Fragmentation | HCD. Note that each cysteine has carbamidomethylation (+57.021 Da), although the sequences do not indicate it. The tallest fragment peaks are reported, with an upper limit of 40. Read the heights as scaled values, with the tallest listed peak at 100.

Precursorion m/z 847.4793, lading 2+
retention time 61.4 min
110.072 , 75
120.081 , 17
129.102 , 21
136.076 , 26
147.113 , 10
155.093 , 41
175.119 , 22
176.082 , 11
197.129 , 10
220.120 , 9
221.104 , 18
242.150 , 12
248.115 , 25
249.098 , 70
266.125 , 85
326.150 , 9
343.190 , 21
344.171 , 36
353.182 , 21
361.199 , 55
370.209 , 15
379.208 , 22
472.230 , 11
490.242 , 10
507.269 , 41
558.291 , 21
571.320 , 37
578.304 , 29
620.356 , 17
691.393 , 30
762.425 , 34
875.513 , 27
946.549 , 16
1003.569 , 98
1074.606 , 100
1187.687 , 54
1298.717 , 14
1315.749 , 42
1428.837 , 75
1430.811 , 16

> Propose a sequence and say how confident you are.
HQLQLAGALAIANFAR (prob. 99%)

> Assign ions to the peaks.
m/z 110.072: imm. H
m/z 120.081: imm. F
m/z 175.119: y1
m/z 242.150: QL internal
m/z 248.115: b2-H2O
m/z 249.098: b2-NH3
m/z 266.125: b2
m/z 361.199: b3-H2O
m/z 370.209: QLQ internal
m/z 379.208: b3
m/z 490.242: b4-NH3
m/z 507.269: b4
m/z 578.304: y5
m/z 620.356: b5
m/z 691.393: b6
m/z 762.425: y7
m/z 875.513: y8
m/z 946.549: y9
m/z 1003.569: b10
m/z 1074.606: y11
m/z 1187.687: b12
m/z 1298.717: y13-NH3
m/z 1315.749: y13
m/z 1428.837: y14

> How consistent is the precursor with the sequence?
The mass error is +1.0 ppm, as the calculated m/z is 847.4785.

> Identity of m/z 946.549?
The peak at m/z 946.549 comes from y9, that is, the last 9 residues (ALAIANFAR), charge 1+.

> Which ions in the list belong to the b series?
b2, b3, b4, b5, b6, b10 and b12.